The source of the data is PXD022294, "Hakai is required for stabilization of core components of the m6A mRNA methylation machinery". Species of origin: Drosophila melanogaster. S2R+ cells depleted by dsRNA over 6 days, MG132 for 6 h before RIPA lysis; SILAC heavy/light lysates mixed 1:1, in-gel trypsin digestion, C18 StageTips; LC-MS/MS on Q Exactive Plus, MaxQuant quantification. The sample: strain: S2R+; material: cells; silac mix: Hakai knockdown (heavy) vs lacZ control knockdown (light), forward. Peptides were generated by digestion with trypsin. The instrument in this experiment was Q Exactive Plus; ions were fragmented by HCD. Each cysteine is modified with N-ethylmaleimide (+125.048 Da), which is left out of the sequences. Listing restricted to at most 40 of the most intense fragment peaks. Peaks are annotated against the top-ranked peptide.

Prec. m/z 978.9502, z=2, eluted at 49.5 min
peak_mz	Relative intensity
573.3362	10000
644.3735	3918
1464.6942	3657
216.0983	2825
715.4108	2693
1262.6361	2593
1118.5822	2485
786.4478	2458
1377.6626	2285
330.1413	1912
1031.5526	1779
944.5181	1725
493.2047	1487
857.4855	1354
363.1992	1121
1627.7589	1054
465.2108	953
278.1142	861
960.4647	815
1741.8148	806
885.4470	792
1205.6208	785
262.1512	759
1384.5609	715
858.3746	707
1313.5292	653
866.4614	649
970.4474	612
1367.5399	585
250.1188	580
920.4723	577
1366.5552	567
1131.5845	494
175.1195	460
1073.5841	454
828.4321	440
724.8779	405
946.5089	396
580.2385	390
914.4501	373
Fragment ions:
175.12: y1 +R
262.15: y2 +S
363.20: y3 +T
573.34: y5 +PL
644.37: y6 +A
715.41: y7 +A
786.45: y8 +A
857.49: y9 +A
944.52: y10 +S
1031.55: y11 +S
1118.58: y12 +S
1205.62: y13 +S
1262.64: y14 +G
1377.66: y15 +N[+0.9840]
1464.69: y16 +S
1627.76: y17 +Y
1741.81: y18 +N
216.10: b2 +SQ
330.14: b3 +N
493.20: b4 +Y
580.24: b5 +S
1313.53: b14
1384.56: b15 +A
1366.56: b15-18
1367.54: b15-17
465.21: a4
250.12: int(NY-28)
278.11: int(NY)
Suggested sequence: SQNYSN[+0.9840]GSSSSAAAAPLTSR
Match probability: 99%
PTMs: deamidation on N6 | Molecular formula: C78H125N25O34 | Explained intensity: 88% | Bonds covered: 17 of 19 | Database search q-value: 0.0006 | Protein: Protein alan shepard (shep, Q8MSV2) | Position in protein: 51-70 | Stretches of unproven order: S1-Q2, P16-L17